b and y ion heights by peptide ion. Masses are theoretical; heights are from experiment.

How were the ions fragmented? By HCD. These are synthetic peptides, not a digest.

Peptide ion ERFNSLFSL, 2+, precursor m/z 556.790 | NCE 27
132.102 22 "y_1"
219.134 82 "y_2"
286.151 2 "b_2"
317.651 4 "b_5(2+)"
366.202 9 "y_3"
374.193 4 "b_6(2+)"
433.219 1 "b_3"
447.727 2 "b_7(2+)"
491.243 6 "b_8(2+)"
547.262 4 "b_4"
634.294 23 "b_5"
747.378 83 "b_6"
894.447 100 "b_7"
981.479 23 "b_8"

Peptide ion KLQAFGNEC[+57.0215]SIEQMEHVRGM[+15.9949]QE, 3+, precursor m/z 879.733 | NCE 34
148.060 41 "y_1"
242.186 78 "b_2"
276.119 24 "y_2"
370.245 100 "b_3"
436.706 31 "y_7(2+)"
441.282 83 "b_4"
444.732 35 "b_8(2+)"
588.350 76 "b_5"
636.277 98 "y_5"
735.345 86 "y_6"
759.415 43 "b_7"
872.404 98 "y_7"
888.457 80 "b_8"
1001.447 71 "y_8"
1001.461 71 "b_17(2+)"
1048.488 44 "b_9"
1132.487 50 "y_9"
1135.520 45 "b_10"
1260.546 26 "y_10"

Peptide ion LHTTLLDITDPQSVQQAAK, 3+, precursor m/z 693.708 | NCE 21
147.113 5 "y_1"
218.150 4 "y_2"
251.150 2 "b_2"
289.187 4 "y_3"
352.198 1 "b_3"
366.206 1 "y_7(2+)"
397.724 3 "b_7(2+)"
417.246 4 "y_4"
430.235 1 "y_8(2+)"
453.246 1 "b_4"
454.266 11 "b_8(2+)"
478.762 100 "y_9(2+)"
504.790 10 "b_9(2+)"
536.275 16 "y_10(2+)"
545.304 10 "y_5"
562.303 9 "b_10(2+)"
566.330 4 "b_5"
586.799 6 "y_11(2+)"
610.830 2 "b_11(2+)"
643.341 2 "y_12(2+)"
644.373 6 "y_6"
674.859 3 "b_12(2+)"
679.414 9 "b_6"
700.854 1 "y_13(2+)"
718.375 3 "b_13(2+)"
731.405 15 "y_7"
767.909 2 "b_14(2+)"
794.441 21 "b_7"
831.938 1 "b_15(2+)"
859.463 4 "y_8"
895.968 2 "b_16(2+)"
907.525 12 "b_8"
914.986 1 "y_17(2+)"
931.486 3 "b_17(2+)"
956.516 33 "y_9"
967.005 3 "b_18(2+)"
1008.572 6 "b_9"
1071.543 9 "y_10"
1123.599 27 "b_10"
1172.591 4 "y_11"
1348.711 1 "b_12"
1400.702 1 "y_13"

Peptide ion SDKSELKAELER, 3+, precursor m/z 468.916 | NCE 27
175.119 12 "y_1"
203.066 16 "b_2"
209.126 1 "y_3(2+)"
274.122 1 "b_5(2+)"
304.162 6 "y_2"
309.166 7 "y_5(2+)"
330.664 1 "b_6(2+)"
331.161 6 "b_3"
373.214 24 "y_6(2+)"
394.711 7 "b_7(2+)"
417.246 33 "y_3"
418.193 3 "b_4"
429.756 63 "y_7(2+)"
494.277 7 "y_8(2+)"
494.751 8 "b_9(2+)"
537.793 88 "y_9(2+)"
546.288 42 "y_4"
547.236 26 "b_5"
551.293 2 "b_10(2+)"
601.841 58 "y_10(2+)"
615.814 2 "b_11(2+)"
617.325 100 "y_5"
659.354 12 "y_11(2+)"
660.320 30 "b_6"
745.420 10 "y_6"
788.415 6 "b_7"
858.504 2 "y_7"
987.547 1 "y_8"
1074.579 1 "y_9"

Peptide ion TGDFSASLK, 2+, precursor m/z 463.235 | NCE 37
147.113 56 "y_1"
159.076 100 "b_2"
260.197 42 "y_2"
274.103 59 "b_3"
326.687 1 "y_6(2+)"
347.229 68 "y_3"
418.266 41 "y_4"
421.172 6 "b_4"
505.298 77 "y_5"
508.204 8 "b_5"
652.366 59 "y_6"
767.393 39 "y_7"
824.415 57 "y_8"

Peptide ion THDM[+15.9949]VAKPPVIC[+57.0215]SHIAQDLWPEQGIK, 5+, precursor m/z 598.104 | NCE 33
147.113 12 "y_1"
239.114 20 "b_2"
260.197 2 "y_2"
317.218 5 "y_3"
336.190 31 "y_6(2+)"
354.141 5 "b_3"
429.229 4 "y_7(2+)"
445.277 10 "y_4"
448.718 7 "b_8(2+)"
501.176 4 "b_4"
512.272 2 "y_13(3+)"
530.590 9 "b_14(3+)"
543.285 4 "y_9(2+)"
546.779 10 "b_10(2+)"
568.285 6 "b_15(3+)"
574.320 10 "y_5"
591.964 10 "b_16(3+)"
600.245 8 "b_5"
603.321 4 "b_11(2+)"
634.650 6 "b_17(3+)"
665.344 3 "y_17(3+)"
671.372 100 "y_6"
672.992 70 "b_18(3+)"
699.375 3 "y_12(2+)"
795.382 9 "b_14(2+)"
799.377 7 "b_7"
851.924 3 "b_15(2+)"
857.452 8 "y_7"
887.442 3 "b_16(2+)"
1008.985 8 "b_18(2+)"
1065.527 2 "b_19(2+)"